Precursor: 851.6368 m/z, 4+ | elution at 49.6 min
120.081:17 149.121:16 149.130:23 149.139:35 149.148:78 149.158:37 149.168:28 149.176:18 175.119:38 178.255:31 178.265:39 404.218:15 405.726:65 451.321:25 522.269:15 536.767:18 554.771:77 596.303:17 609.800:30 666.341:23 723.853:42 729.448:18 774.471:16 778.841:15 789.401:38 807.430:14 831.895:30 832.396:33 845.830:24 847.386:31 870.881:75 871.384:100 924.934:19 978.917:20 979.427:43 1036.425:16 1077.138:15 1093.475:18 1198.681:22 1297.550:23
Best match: (tmtpro)-RFSDTC(cam)FLDTDGQATC(cam)DAC(cam)APGYTGRR as its M+1 isotope (prob. 0.90)
Calculated monoisotopic mass: 3401.5148 Da
Bonds covered: 7 of 26
Source protein: Basement membrane-specific heparan sulfate proteoglycan core protein (Hspg2, Q05793)
Protein positions: 824-850
Residues the ladder does not order: R1-D4, T5-F7, T10-D11, G12-D17, A18-R26
Explained peaks: 871.384 -> y16++ isotope; 554.771 -> y10++; 870.881 -> y16++; 405.726 -> b4++; 979.427 -> y18++ isotope; 723.853 -> b9++; 175.119 -> y1; 789.401 -> y7-NH3; 832.396 -> b11++ isotope; 831.895 -> b11++; 609.800 -> b7++; 666.341 -> b8++; 978.917 -> y18++; 120.081 -> imm F; 1036.425 -> y19++

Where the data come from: The sample was prepared from Mus musculus. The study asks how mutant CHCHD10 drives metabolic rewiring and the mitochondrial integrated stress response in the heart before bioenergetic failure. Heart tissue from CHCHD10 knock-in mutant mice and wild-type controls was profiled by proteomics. Sample conditions: material: heart. Proteins were subjected to digestion with trypsin. For these measurements the instrument was Orbitrap Fusion Lumos and fragmentation was done by HCD.